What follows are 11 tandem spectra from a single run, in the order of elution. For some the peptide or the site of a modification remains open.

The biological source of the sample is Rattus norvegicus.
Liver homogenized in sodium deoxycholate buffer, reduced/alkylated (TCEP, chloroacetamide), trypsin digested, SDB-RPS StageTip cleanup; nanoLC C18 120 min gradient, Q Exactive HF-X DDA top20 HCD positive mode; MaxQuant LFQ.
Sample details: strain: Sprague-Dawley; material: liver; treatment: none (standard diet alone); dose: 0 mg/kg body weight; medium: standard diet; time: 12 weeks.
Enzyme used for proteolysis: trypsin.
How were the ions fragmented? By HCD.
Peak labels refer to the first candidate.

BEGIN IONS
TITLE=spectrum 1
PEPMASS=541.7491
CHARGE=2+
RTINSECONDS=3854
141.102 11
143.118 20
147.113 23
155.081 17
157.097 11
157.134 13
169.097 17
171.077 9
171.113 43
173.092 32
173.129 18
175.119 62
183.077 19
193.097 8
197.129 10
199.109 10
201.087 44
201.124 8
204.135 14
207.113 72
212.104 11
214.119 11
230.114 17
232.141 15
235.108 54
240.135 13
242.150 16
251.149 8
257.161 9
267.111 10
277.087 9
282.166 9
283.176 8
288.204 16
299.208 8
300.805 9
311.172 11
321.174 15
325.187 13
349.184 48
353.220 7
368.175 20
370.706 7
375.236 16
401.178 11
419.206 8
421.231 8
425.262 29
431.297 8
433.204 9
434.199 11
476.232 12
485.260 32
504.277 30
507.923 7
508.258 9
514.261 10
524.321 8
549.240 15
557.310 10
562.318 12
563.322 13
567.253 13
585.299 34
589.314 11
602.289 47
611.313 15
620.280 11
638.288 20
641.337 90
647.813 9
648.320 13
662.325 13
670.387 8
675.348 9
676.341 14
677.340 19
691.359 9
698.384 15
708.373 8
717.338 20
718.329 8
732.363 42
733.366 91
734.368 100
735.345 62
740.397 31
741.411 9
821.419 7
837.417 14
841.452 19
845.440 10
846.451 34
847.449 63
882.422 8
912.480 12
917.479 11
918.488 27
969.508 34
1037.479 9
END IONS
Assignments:
mz,ion
175.119,y1+ +R
349.184,y3+ +SS
567.253,y4+ +W[+31.9898]
638.288,y5+ +A
735.345,y6+ +P
368.175,y6++
201.087,b2+ +EA
549.240,y4-H2O+
620.280,y5-H2O+
717.338,y6-H2O+
183.077,b2-H2O+
173.092,a2+
Rank 1: EAFPAW[+31.9898]SSR
Confidence: high, 90%
Not ruled out: -
Precursor neutral mass: 1081.484 Da
Residues the ladder does not order: E1-A2

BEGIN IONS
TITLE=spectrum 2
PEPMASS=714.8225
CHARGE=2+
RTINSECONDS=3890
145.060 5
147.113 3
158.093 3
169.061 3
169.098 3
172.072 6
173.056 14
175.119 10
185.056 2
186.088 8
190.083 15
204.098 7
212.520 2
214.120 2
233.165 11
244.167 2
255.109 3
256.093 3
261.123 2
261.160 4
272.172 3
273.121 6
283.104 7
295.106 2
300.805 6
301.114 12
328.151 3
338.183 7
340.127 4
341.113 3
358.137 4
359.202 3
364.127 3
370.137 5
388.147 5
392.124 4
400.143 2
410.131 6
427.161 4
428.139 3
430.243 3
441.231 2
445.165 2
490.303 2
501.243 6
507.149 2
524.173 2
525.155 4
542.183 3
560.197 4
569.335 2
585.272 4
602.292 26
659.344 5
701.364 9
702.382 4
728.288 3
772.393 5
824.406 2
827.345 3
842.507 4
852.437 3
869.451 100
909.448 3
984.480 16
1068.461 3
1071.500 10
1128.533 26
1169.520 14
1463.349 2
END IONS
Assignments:
mz,ion
175.119,y1+ +R
338.183,y2+ +Y
501.243,y3+ +Y
602.292,y4+ +T
701.364,y5+ +V
772.393,y6+ +A
869.451,y7+ +P
984.480,y8+ +D
1071.500,y9+ +S
1128.533,y10+ +G
173.056,b2+ +N[+0.9840]G
301.114,b3+ +Q
358.137,b4+ +G
445.165,b5+ +S
560.197,b6+ +D
728.288,b8+ +PA
827.345,b9+ +V
158.093,y1-NH3+
585.272,y4-NH3+
852.437,y7-NH3+
283.104,b3-H2O+
340.127,b4-H2O+
341.113,b4-NH3+
427.161,b5-H2O+
428.139,b5-NH3+
542.183,b6-H2O+
145.060,a2+
273.121,a3+
169.098,internal PA
186.088,internal GQ
388.147,internal QGSD
Rank 1: N[+0.9840]GQGSDPAVTYYR
Confidence: high, 95%
Not ruled out: -
Precursor neutral mass: 1427.630 Da
Residues the ladder does not order: N1-G2

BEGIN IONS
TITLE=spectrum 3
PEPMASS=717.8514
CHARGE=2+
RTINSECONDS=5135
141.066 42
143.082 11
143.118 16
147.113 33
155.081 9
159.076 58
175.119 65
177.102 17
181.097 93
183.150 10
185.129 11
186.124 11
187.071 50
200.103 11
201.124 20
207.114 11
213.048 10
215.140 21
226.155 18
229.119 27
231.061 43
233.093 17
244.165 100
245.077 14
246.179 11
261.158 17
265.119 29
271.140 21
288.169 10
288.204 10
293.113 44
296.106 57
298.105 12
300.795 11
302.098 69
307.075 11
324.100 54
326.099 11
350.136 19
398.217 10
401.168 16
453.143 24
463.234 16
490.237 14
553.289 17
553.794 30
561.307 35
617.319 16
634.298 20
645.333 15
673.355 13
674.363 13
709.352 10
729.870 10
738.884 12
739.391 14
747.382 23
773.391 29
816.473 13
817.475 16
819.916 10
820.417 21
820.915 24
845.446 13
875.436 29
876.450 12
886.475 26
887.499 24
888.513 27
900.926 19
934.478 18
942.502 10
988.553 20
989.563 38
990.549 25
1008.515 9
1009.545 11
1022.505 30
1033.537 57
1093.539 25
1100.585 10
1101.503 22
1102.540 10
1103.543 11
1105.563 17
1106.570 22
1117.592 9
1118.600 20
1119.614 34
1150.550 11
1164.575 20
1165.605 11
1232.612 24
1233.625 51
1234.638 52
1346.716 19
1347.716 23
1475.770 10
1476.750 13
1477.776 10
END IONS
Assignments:
mz,ion
175.119,y1+ +R
645.333,y5+
773.391,y6+ +Q
886.475,y7+ +L
1033.537,y8+ +F
231.061,b2+ +DD
302.098,b3+ +A
401.168,b4+ +V
213.048,b2-H2O+
Rank 1: DDAVFLQNEVQR selected as M+1
Confidence: high, 90%
Not ruled out: -
Precursor neutral mass: 1433.688 Da (M+1 peak)
Residues the ladder does not order: N8-Q11

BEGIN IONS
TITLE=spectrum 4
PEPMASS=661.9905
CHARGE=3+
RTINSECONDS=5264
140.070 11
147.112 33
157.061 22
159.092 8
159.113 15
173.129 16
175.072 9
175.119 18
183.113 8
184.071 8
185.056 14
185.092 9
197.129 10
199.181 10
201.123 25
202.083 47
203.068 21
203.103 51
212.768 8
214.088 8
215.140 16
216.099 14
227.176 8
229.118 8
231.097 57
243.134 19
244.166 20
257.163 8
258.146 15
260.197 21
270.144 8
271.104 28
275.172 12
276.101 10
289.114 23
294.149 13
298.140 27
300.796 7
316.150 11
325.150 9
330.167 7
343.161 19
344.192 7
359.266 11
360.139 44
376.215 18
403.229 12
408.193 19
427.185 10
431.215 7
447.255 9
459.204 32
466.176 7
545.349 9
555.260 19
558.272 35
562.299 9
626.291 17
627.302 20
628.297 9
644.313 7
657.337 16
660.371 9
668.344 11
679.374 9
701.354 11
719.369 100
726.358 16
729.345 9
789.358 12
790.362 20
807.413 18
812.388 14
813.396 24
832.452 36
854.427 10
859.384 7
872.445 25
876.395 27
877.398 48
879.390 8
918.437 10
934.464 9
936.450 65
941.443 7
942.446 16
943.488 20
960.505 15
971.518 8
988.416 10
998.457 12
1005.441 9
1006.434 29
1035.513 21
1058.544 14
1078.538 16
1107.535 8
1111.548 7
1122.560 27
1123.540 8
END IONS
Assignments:
mz,ion
147.112,y1+ +K
275.172,y2+ +Q
376.215,y3+ +T
447.255,y4+ +A
719.369,y7+ +GSQ
832.452,y8+ +I
960.505,y9+ +Q
1107.535,y10+ +M[+15.9949]
941.443,y17++
231.097,b2+ +TE
360.139,b3+ +E
459.204,b4+ +V
558.272,b5+ +V
729.345,b7+ +GN
876.395,b8+ +F
257.163,y2-H2O+
258.146,y2-NH3+
701.354,y7-H2O+
943.488,y9-NH3+
859.384,b8-NH3+
1005.441,b9-H2O+
1006.434,b9-NH3+
203.103,a2+
431.215,a4+
466.176,internal GNFM[+15.9949]
877.398,b8+ M+1
Rank 1: TEEVVGNFM[+15.9949]QIGSQATQK selected as M+1
Confidence: very high, 99%
Not ruled out: -
Precursor neutral mass: 1982.950 Da (M+1 peak)
Residues the ladder does not order: G6-N7, G12-Q14

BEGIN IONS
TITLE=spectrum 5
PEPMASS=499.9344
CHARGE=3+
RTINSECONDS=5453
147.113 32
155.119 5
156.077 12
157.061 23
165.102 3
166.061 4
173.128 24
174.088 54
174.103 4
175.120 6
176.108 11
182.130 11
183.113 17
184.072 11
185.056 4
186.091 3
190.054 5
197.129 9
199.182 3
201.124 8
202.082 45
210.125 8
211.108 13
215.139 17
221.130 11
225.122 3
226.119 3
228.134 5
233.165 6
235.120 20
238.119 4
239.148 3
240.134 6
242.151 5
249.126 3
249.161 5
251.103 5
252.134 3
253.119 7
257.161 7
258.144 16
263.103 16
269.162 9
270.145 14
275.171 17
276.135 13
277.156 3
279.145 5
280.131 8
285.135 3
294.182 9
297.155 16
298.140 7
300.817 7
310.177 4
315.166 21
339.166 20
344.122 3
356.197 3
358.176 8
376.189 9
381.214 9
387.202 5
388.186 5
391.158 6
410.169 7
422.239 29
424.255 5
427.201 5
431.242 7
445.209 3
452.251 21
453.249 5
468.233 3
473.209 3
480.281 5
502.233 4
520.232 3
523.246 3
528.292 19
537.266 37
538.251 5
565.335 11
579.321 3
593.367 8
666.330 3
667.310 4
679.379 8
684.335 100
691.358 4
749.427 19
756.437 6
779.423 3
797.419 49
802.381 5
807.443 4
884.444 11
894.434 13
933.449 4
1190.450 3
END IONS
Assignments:
mz,ion
147.113,y1+ +K
294.182,y2+ +F
431.242,y3+ +H
528.292,y4+ +P
691.358,y5+ +Y
933.449,y7+ +NQ
228.134,b2+ +QV
339.166,b3+ +E[-18.0106]
452.251,b4+ +I
565.335,b5+ +L
679.379,b6+ +N
807.443,b7+ +Q
277.156,y2-NH3+
802.381,y6-NH3+
210.125,b2-H2O+
211.108,b2-NH3+
424.255,a4+
Rank 1: QVE[-18.0106]ILNQYPHFK
Confidence: high, 85%
Not ruled out: another sequence or form (very low, 15%)
Precursor neutral mass: 1496.781 Da
Residues the ladder does not order: Q1-V2

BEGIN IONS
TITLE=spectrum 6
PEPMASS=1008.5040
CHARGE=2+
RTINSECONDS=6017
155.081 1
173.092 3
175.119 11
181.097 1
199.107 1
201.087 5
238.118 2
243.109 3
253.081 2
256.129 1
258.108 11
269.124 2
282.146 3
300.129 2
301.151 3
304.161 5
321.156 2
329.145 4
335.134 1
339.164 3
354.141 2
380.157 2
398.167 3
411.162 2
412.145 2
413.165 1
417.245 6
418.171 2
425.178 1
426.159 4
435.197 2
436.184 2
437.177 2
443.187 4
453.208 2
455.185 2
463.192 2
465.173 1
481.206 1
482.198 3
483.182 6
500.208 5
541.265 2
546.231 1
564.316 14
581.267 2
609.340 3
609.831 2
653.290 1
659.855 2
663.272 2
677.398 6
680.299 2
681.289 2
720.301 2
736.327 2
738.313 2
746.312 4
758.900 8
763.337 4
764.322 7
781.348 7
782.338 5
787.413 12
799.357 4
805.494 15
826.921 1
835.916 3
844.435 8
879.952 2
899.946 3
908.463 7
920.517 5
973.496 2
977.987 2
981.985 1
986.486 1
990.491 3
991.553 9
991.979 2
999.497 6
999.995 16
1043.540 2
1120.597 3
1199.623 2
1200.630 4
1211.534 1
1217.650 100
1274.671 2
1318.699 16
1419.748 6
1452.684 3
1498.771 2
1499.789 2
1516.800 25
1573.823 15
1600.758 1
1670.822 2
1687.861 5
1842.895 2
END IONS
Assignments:
mz,ion
175.119,y1+ +R
304.161,y2+ +E
417.245,y3+ +L
564.316,y4+ +F
677.398,y5+ +I
805.494,y6+ +K
920.517,y7+ +D
991.553,y8+ +A
1120.597,y9+ +E
1217.650,y10+ +P
1318.699,y11+ +T
659.855,y11++
1419.748,y12+ +T
1516.800,y13+ +P
758.900,y13++
1573.823,y14+ +G
787.413,y14++
1687.861,y15+ +N
844.435,y15++
879.952,y16++ +A
908.463,y17++ +G
201.087,b2+ +AE
258.108,b3+ +G
329.145,b4+ +A
443.187,b5+ +N
500.208,b6+ +G
799.357,b9+ +PTT
1452.684,b15+
1200.630,y10-NH3+
1670.822,y15-NH3+
835.916,y15-NH3++
899.946,y17-NH3++
425.178,b5-H2O+
426.159,b5-NH3+
482.198,b6-H2O+
483.182,b6-NH3+
680.299,b8-H2O+
681.289,b8-NH3+
781.348,b9-H2O+
782.338,b9-NH3+
173.092,a2+
301.151,a4+
999.497,precursor-H2O++
999.995,precursor-NH3++
155.081,internal GP
181.097,internal PT-H2O
199.107,internal PT
238.118,internal GPT-H2O
243.109,internal GAN
256.129,internal GPT
269.124,internal NGP
300.129,internal GANG
413.165,internal PEAD
541.265,internal PEADK
Rank 1: AEGANGPTTPEADKIFLER
Confidence: very high, 99%
Not ruled out: -
Precursor neutral mass: 2014.993 Da
Residues the ladder does not order: A1-E2

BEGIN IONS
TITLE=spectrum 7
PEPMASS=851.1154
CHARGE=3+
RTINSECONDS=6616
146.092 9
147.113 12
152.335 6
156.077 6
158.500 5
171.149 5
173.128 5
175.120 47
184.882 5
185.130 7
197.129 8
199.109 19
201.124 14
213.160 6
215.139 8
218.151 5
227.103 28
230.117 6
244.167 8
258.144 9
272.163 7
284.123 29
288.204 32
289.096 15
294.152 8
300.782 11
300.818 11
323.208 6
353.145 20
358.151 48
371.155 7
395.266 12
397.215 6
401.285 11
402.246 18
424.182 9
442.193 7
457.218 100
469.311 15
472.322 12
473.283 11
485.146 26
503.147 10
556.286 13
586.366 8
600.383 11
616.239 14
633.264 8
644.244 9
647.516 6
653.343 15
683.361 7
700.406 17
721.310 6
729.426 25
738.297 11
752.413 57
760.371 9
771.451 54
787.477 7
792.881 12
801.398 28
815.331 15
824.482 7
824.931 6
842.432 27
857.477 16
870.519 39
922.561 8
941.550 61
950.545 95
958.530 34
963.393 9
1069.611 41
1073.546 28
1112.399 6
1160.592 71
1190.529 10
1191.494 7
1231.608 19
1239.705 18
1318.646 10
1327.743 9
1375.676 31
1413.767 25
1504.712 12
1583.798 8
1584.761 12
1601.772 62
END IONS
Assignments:
mz,ion
175.120,y1+ +R
288.204,y2+ +L
401.285,y3+ +I
472.322,y4+ +A
600.383,y5+ +Q
729.426,y6+ +E
857.477,y7+ +Q
958.530,y8+ +T
1073.546,y9+ +D
1160.592,y10+ +S
1231.608,y11+ +A
1318.646,y12+ +S
1375.676,y13+ +G
1504.712,y14+ +E
1601.772,y15+ +P
801.398,y15++
358.151,b2+ +[+57.0215]-YH
457.218,b3+ +V
653.343,b5+ +PV
752.413,b6+ +V
950.545,b8+ +VV
1584.761,y15-NH3+
792.881,y15-NH3++
185.130,internal AI
197.129,internal VP
199.109,internal PE-CO
227.103,internal PE
284.123,internal PEG
371.155,internal PEGS
395.266,internal VPVV
442.193,internal PEGSA
Rank 1: [+57.0215]-YHVPVVVVPEGSASDTQEQAILR
Confidence: low, 60%
Not ruled out: YH[+57.0215]VPVVVVPEGSASDTQEQAILR (very low, 10%); another sequence or form (very low, 30%)
Localization is not certain.
Precursor neutral mass: 2550.324 Da

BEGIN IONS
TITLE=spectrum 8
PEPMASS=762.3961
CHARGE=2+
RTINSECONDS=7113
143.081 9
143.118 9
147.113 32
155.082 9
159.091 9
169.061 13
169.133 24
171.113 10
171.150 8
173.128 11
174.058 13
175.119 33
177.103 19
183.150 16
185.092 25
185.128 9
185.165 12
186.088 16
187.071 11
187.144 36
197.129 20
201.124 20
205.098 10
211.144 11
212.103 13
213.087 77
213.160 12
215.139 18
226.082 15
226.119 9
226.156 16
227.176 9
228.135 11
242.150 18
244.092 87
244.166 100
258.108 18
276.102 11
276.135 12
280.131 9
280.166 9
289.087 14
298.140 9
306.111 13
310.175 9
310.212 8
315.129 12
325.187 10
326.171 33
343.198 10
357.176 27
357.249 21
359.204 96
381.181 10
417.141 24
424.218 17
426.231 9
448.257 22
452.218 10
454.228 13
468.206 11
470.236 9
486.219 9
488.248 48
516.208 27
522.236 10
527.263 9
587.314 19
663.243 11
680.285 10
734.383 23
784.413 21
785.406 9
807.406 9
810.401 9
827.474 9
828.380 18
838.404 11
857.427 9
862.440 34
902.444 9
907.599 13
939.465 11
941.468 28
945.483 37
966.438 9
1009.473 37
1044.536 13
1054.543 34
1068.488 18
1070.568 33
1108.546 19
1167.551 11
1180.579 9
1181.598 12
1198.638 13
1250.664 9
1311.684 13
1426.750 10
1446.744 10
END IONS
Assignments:
mz,ion
147.113,y1+ +K
244.166,y2+ +P
357.249,y3+ +L
1070.568,y9+
1198.638,y10+ +Q
1426.750,y12+ +DL
213.087,b2+ +PD
326.171,b3+ +L
454.228,b4+ +Q
810.401,b7+ +ENL
1068.488,b9+ +EE
1167.551,b10+ +V
226.156,y2-H2O+
1181.598,y10-NH3+
680.285,b6-NH3+
185.092,a2+
310.212,internal VLP
357.176,internal DLQ
486.219,internal DLQE
Rank 1: PDLQENLEEVLPK
Confidence: high, 90%
Not ruled out: -
Precursor neutral mass: 1522.778 Da
Residues the ladder does not order: E5-L7

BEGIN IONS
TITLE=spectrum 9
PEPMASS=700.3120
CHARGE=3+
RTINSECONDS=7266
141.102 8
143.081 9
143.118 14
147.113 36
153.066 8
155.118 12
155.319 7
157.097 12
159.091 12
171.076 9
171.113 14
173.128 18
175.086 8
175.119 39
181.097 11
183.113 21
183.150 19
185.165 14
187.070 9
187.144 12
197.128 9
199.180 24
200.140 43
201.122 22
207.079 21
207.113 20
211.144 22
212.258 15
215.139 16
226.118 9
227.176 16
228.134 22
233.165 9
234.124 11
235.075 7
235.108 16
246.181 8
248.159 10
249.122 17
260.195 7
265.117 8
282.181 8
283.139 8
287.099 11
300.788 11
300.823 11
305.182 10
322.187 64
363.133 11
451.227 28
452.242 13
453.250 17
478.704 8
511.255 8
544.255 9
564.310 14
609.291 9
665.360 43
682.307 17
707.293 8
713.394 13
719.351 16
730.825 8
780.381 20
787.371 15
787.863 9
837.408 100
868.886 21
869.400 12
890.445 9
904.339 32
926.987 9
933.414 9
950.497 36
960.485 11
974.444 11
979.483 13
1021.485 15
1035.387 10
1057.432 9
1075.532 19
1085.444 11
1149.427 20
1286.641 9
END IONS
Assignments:
mz,ion
175.119,y1+ +R
322.187,y2+ +F
451.227,y3+ +E
226.118,y3++
564.310,y4+ +I
665.360,y5+ +T
780.381,y6+ +D
837.408,y7+ +G
950.497,y8+ +I
730.825,y12++
787.371,y13++ +L
868.886,y14++ +Y
235.075,b2+ +M[+15.9949]S
363.133,b3+ +Q
904.339,b7+
1035.387,b8+ +M
1149.427,b9+ +N
171.076,b2-CH4SO+
207.079,a2+
Rank 1: M[+15.9949]SQYLENMNIGDTIEFR plus a sodium ion in place of a proton (+21.982 Da), site not determined
Confidence: high, 90%
Not ruled out: -
Precursor neutral mass: 2097.914 Da

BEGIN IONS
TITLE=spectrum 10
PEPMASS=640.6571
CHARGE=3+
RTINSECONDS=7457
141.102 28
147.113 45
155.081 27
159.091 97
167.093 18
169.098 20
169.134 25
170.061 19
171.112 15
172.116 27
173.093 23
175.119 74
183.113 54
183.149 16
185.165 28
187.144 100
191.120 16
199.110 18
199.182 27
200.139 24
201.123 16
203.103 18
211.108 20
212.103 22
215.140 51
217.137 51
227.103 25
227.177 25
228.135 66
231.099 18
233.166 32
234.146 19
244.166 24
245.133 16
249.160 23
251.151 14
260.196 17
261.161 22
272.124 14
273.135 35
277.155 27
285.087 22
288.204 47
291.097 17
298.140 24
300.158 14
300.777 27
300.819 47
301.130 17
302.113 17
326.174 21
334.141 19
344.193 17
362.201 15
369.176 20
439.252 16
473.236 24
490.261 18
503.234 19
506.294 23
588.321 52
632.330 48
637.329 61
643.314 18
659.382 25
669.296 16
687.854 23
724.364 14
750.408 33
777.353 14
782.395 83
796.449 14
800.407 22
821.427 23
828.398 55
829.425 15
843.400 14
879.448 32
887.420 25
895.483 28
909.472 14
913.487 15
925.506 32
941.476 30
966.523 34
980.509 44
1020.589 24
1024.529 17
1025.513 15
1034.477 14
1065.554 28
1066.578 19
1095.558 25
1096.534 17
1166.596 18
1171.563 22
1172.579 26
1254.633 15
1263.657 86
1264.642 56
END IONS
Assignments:
mz,ion
175.119,y1+ +R
288.204,y2+ +I
588.321,y4+ +NW
782.395,y5+ +H[+57.0215]
895.483,y6+ +I
966.523,y7+ +A
1095.558,y8+ +E
1166.596,y9+ +A
1263.657,y10+ +P
632.330,y10++
228.135,b2+ +IN
687.854,y11-NH3++
211.108,b2-NH3+
200.139,a2+
272.124,internal AEA
298.140,internal PAE
369.176,internal PAEA
159.091,imm W
Rank 1: INWDQPAEAIH[+57.0215]NWIR
Confidence: high, 90%
Not ruled out: -
Precursor neutral mass: 1918.949 Da
Residues the ladder does not order: I1-N2, W3-Q5, N12-W13

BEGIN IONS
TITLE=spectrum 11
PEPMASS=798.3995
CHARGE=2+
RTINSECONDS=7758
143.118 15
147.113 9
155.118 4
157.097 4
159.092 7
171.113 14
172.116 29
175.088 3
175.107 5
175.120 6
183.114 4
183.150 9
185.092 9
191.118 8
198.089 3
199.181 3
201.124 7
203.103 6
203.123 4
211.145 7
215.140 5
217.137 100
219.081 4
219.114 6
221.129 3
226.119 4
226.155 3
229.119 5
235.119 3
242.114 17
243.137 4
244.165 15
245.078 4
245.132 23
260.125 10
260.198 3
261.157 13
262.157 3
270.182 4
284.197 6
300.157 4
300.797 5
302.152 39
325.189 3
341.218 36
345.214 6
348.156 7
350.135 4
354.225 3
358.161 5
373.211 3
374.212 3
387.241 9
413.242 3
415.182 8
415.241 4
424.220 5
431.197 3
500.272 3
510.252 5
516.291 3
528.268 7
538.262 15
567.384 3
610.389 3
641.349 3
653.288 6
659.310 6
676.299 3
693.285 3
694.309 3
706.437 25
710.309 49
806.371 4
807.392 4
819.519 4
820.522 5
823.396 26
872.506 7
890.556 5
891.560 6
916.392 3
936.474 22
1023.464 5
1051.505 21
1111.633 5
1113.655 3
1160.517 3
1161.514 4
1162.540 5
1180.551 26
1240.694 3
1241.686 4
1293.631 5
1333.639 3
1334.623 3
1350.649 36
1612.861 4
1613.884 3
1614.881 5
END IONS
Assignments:
mz,ion
147.113,y1+ +K
261.157,y2+ +N
424.220,y3+ +Y
538.262,y4+ +N
653.288,y5+ +D
710.309,y6+ +G
823.396,y7+ +I
936.474,y8+ +L
1051.505,y9+ +D
1180.551,y10+ +E
1293.631,y11+ +L
1350.649,y12+ +G
245.132,b2+ +MI
302.152,b3+ +G
415.241,b4+ +L
659.310,b6+ +ED
1334.623,b12+
693.285,y6-NH3+
806.371,y7-NH3+
1162.540,y10-H2O+
1333.639,y12-NH3+
217.137,a2+
387.241,a4+
143.118,internal IG-CO
171.113,internal IG
201.124,internal DL-CO
229.119,internal DL
245.078,internal ED
284.197,internal IGL
300.157,internal GLE
358.161,internal LED
413.242,internal IGLE
415.182,internal GLED
Rank 1: MIGLEDLIGDNYNK selected as M+1
Confidence: very high, 99%
Not ruled out: -
Precursor neutral mass: 1594.784 Da (M+1 peak)
Residues the ladder does not order: M1-I2